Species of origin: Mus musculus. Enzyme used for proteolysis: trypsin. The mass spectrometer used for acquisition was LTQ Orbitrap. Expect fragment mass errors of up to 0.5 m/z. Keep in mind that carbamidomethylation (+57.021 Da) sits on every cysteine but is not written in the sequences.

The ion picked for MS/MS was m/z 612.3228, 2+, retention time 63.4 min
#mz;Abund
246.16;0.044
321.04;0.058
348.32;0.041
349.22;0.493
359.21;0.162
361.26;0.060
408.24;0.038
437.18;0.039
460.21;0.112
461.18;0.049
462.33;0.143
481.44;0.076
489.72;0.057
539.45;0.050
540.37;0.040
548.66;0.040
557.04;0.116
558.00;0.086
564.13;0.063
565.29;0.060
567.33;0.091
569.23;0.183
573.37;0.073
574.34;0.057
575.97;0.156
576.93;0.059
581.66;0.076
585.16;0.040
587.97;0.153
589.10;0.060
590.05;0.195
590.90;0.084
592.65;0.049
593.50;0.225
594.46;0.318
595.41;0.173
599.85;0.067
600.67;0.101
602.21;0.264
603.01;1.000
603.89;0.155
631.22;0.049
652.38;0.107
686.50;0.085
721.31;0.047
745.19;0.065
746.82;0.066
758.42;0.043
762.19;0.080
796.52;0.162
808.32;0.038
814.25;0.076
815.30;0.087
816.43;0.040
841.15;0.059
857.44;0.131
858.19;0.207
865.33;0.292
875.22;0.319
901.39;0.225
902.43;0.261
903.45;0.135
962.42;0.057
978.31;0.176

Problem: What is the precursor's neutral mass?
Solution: In daltons, 1222.631, from (m/z − 1.00728) × 2.

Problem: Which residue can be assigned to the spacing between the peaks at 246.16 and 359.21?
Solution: The match is leucine or isoleucine (L/I): gap 113.05, residue mass 113.08.

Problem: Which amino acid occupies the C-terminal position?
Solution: Arginine (R).

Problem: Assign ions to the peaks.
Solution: 349.22 is y3+ +PAR[+6.0201], 462.33 is y4+ +L, 593.50 is y5+ +M, 721.31 is y6+ +Q, 361.26 is y6++, 808.32 is y7+ +S, 865.33 is y8+ +G, 978.31 is y9+ +L, 246.16 is b2+ +NM, 359.21 is b3+ +L, 631.22 is b6+ +GSQ, 762.19 is b7+ +M, 875.22 is b8+ +L, 745.19 is b7-NH3+, 857.44 is b8-H2O+, 603.01 is prec-H2O++

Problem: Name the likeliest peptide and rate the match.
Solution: NMLGSQMLPAR[+6.0201]
Estimated probability: 99%

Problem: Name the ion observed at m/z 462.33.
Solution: m/z 462.33 is assigned as y4+, that is, the last 4 residues (LPAR), charge 1+.